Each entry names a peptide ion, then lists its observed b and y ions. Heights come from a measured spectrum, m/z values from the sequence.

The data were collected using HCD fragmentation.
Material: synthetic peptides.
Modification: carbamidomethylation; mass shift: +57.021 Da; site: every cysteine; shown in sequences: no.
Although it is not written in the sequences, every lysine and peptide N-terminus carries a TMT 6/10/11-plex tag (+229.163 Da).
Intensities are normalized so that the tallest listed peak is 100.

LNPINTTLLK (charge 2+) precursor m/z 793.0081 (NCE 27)
(343.254 67)[b1] (376.276 67)[y1] (457.297 100)[b2] (489.360 33)[y2] (1128.719 100)[y8] (1242.762 67)[y9]

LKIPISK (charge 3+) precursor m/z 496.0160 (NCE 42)
(343.254 37)[b1] (350.760 78)[b2++] (376.276 22)[y1] (407.302 36)[b3++] (455.828 3)[b4++] (463.308 63)[y2] (512.370 4)[b5++] (555.886 1)[b6++]
(572.397 6)[y6++] (576.392 18)[y3] (673.445 100)[y4] (700.512 20)[b2] (786.529 10)[y5] (813.596 8)[b3]

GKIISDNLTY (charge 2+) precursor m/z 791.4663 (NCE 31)
(182.081 3)[y1] (283.129 9)[y2] (479.328 5)[b5++] (536.842 79)[b6++] (593.863 100)[b7++] (644.450 3)[b2] (650.405 85)[b8++] (700.929 61)[b9++]
(757.534 4)[b3] (870.618 6)[b4] (957.650 3)[b5] (1072.677 7)[b6] (1186.720 12)[b7] (1299.804 5)[b8]

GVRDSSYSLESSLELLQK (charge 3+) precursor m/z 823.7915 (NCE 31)
(309.213 3)[y3++] (329.198 9)[b4++] (376.276 46)[y1] (504.334 60)[y2] (541.277 6)[b8++] (597.819 9)[b9++] (617.418 49)[y3] (662.341 29)[b10++]
(705.857 17)[b11++] (730.502 31)[y4] (749.373 34)[b12++] (805.915 29)[b13++] (859.545 34)[y5] (870.436 100)[b14++] (926.978 54)[b15++] (972.629 9)[y6]
(983.520 23)[b16++] (1047.549 11)[b17++] (1059.661 11)[y7] (1146.693 11)[y8] (1194.632 3)[b9] (1275.736 6)[y9] (1323.674 6)[b10] (1410.706 3)[b11]
(1497.738 3)[b12] (1739.865 3)[b14]

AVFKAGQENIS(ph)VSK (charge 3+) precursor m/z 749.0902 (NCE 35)
(301.207 53)[b1] (376.276 95)[y1] (400.276 36)[b2] (452.805 26)[b4++] (463.308 53)[y2] (488.323 19)[b5++] (516.834 16)[b6++] (547.344 21)[b3]
(562.376 26)[y3] (580.863 36)[b7++] (645.385 41)[b8++] (702.406 100)[b9++] (758.948 21)[b10++]

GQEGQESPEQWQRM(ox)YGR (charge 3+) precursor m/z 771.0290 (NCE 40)
(175.119 100)[y1] (232.140 33)[y2] (287.192 37)[b1] (395.204 35)[y3] (415.250 70)[b2] (542.239 6)[y4] (544.293 90)[b3] (601.314 66)[b4]
(635.293 5)[y9++] (729.373 100)[b5] (858.415 99)[b6] (885.424 19)[b13++] (945.448 85)[b7] (1042.500 26)[b8] (1171.543 35)[b9] (1299.601 18)[b10]
(1485.681 6)[b11]

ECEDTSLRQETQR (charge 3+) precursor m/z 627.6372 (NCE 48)
(175.119 100)[y1] (303.178 13)[y2] (359.213 59)[b1] (404.225 30)[y3] (409.217 3)[y6++] (465.759 3)[y7++] (509.275 4)[y8++] (519.243 41)[b2]
(533.268 17)[y4] (559.799 31)[y9++] (610.793 7)[b8++] (617.313 4)[y10++] (648.286 26)[b3] (661.326 34)[y5] (739.343 5)[b10++] (761.849 5)[y12++]
(763.313 65)[b4] (864.361 9)[b5] (951.393 8)[b6]

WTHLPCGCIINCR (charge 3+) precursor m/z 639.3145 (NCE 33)
(175.119 12)[y1] (225.100 2)[y3++] (327.682 56)[b3++] (335.150 4)[y2] (384.224 14)[b4++] (416.250 8)[b1] (418.199 1)[y6++] (449.193 13)[y3]
(512.765 5)[b6++] (517.297 29)[b2] (526.725 7)[y8++] (541.276 2)[b7++] (562.277 22)[y4] (575.252 100)[y9++] (621.292 8)[b8++] (631.794 8)[y10++]
(654.356 96)[b3] (675.361 16)[y5] (677.833 3)[b9++] (767.440 45)[b4] (835.391 9)[y6] (892.413 39)[y7] (1052.443 25)[y8] (1149.496 42)[y9]
(1262.580 2)[y10]

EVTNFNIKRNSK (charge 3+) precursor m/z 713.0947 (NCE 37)
(359.213 100)[b1] (376.276 29)[y1] (458.281 43)[b2] (463.308 24)[y2] (545.858 7)[y5++] (559.329 19)[b3] (577.351 27)[y3] (602.401 16)[y6++]
(659.422 12)[y7++] (673.372 18)[b4] (702.916 18)[b8++] (732.956 21)[y8++] (733.452 17)[y4] (780.967 16)[b9++] (789.978 19)[y9++] (820.440 13)[b5]
(840.501 46)[y10++] (881.504 22)[b11++] (890.036 75)[y11++] (934.483 8)[b6]

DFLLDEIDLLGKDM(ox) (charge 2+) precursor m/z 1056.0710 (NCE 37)
(345.197 95)[b1] (492.266 79)[b2] (605.350 96)[b3] (695.360 11)[y4] (718.434 37)[b4] (808.444 2)[y5] (833.461 100)[b5] (916.034 14)[b12++]
(921.528 6)[y6] (962.503 43)[b6] (973.548 32)[b13++] (1075.587 18)[b7] (1190.614 49)[b8] (1303.698 14)[b9] (1416.782 5)[b10] (1473.804 3)[b11]

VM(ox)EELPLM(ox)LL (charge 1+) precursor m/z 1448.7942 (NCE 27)
(329.239 3)[b1] (392.221 1)[y3] (476.274 3)[b2] (602.358 14)[y5] (605.317 6)[b3] (715.442 5)[y6] (734.359 23)[b4] (847.443 100)[b5]
(944.496 4)[b6] (1057.580 15)[b7] (1120.563 2)[y9] (1204.615 14)[b8] (1317.700 17)[b9]

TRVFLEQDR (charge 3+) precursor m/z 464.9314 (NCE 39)
(175.119 100)[y1] (244.163 34)[b2++] (290.146 10)[y2] (293.697 5)[b3++] (331.218 12)[b1] (367.232 19)[b4++] (418.204 31)[y3] (423.774 14)[b5++]
(487.319 2)[b2] (488.295 27)[b6++] (531.788 3)[y8++] (547.247 46)[y4] (552.324 7)[b7++] (586.387 1)[b3] (609.838 14)[b8++] (660.331 39)[y5]
(733.456 4)[b4] (807.400 30)[y6] (906.468 15)[y7] (975.582 4)[b6] (1062.569 3)[y8]